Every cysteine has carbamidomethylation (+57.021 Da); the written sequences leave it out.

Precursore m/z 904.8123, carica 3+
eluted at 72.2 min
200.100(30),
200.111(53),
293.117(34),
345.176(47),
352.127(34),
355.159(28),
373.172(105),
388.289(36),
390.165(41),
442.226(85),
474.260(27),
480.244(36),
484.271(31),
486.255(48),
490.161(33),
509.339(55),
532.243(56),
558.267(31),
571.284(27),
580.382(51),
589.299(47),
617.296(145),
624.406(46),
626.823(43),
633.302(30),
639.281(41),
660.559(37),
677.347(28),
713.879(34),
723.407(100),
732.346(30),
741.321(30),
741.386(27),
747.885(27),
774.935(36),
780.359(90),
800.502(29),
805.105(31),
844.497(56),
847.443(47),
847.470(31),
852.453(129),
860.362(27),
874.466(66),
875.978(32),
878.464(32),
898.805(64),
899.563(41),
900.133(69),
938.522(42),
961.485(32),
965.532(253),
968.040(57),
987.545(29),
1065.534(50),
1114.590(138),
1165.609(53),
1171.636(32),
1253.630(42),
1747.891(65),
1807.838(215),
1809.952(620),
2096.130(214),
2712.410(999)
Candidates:
#1 TAEALMYGKPILATSEALEGYDIKK: 0.99
Modified residues: none | Theoretical neutral mass: 2711.4092 Da | Backbone bonds with an ion: 13 of 24 | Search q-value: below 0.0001 | Source protein: Uncharacterized protein (Fjoh_0344, A5FN39) | Residues: 281-305 | Protein's organism: Flavobacterium johnsoniae | Measured neutral mass: 2711.415 Da
Assignments:
* 345.176 = a4
* 355.159 = b4-H2O
* 373.172 = b4
* 388.289 = y3
* 474.260 = y8-H2O^2+
* 486.255 = b5
* 589.299 = a6
* 617.296 = b6
* 626.823 = y11^2+
* 677.347 = y12^2+
* 723.407 = y6
* 780.359 = b7
* 847.443 = y23^3+
* 852.453 = y7
* 898.805 = prec-H2O^3+
* 938.522 = y17^2+
* 965.532 = y8
* 1165.609 = y10
* 1747.891 = b17
* 2096.130 = y19
* 2712.410 = prec

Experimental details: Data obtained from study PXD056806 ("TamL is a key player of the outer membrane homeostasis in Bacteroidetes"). The sample is from Flavobacterium johnsoniae. Conditions of this sample: medium: CYE medium. The protein sample was treated with trypsin for digestion. The mass spectrometer was timsTOF Pro.